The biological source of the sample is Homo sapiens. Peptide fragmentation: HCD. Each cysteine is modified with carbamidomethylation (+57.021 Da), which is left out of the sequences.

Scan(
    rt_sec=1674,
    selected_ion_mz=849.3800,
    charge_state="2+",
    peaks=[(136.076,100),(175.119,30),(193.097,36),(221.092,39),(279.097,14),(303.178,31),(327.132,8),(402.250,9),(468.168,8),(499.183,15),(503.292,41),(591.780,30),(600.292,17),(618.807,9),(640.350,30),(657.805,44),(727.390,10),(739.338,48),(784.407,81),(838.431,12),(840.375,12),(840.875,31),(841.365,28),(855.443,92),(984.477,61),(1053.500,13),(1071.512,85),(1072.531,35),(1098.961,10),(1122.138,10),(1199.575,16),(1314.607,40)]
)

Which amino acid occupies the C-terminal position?
Arginine, written R.

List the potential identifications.
GYYN(+0.98)QSEAGSHTVQR
Match probability: 99%
Other contenders: nothing close

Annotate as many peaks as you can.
{"immonium Y": 136.076, "y1": 175.119, "a2": 193.097, "b2": 221.092, "internal YN(+0.98)": 279.097, "y2": 303.178, "internal YY": 327.132, "y3": 402.250, "b4": 499.183, "y4": 503.292, "y11-NH3++": 591.780, "y11++": 600.292, "y5": 640.350, "y12++": 657.805, "y6": 727.390, "y13++": 739.338, "y7": 784.407, "precursor-H2O++": 840.375, "y8": 855.443, "y9": 984.477, "y10-H2O": 1053.500, "y10": 1071.512, "y11": 1199.575, "y12": 1314.607}